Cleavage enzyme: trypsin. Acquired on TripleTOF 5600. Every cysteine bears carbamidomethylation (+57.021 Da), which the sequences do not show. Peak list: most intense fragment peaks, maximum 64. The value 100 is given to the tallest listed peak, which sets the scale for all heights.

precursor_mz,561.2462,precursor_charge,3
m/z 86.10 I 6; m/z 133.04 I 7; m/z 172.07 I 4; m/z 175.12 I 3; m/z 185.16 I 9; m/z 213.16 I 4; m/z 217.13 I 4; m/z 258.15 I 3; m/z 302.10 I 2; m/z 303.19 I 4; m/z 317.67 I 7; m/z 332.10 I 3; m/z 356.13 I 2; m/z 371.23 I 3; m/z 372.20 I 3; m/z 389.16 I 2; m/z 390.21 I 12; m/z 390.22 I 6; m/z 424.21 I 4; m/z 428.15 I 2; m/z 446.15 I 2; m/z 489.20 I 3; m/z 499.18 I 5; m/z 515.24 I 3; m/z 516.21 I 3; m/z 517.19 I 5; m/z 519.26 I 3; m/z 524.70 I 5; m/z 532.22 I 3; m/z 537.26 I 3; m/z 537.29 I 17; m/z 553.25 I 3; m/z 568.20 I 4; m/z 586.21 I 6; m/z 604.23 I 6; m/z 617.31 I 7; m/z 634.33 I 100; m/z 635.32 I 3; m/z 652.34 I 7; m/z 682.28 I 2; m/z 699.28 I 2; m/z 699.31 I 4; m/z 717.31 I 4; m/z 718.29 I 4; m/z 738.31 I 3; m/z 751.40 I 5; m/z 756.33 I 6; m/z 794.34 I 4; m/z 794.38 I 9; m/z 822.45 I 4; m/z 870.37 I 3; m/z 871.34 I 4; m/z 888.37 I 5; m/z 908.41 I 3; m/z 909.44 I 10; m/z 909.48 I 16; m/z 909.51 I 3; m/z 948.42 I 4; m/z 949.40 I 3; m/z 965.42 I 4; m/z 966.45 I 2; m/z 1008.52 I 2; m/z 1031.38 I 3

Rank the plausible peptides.
AGSDGESIGNCPFSQR (prob. 0.99)

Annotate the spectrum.
390.21 = y3, 537.29 = y4, 634.33 = y5, 317.67 = y5^2, 908.41 = y7, 965.42 = y8, 517.19 = b6, 604.23 = b7, 717.31 = b8, 888.37 = b10, 372.20 = y3-18, 617.31 = y5-17, 499.18 = b6-18, 586.21 = b7-18, 699.31 = b8-18, 756.33 = b9-18, 870.37 = b10-18, 871.34 = b10-17, 1031.38 = b11-17, 489.20 = a6, 172.07 = GN internal, 258.15 = SIG internal, 302.10 = DGE internal, 332.10 = GNC internal, 86.10 = immonium L/I, 133.04 = immonium C(cam)

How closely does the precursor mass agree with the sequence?
Theoretical m/z 561.2460; mass error +0.3 ppm.

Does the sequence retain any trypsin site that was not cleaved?
No site was missed.

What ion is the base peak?
m/z 634.33: y5, the last 5 residues (PFSQR), charge 1+.

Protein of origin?
Chloride intracellular channel protein 4 (CLIC4, Q9Y696), residues 25 to 40.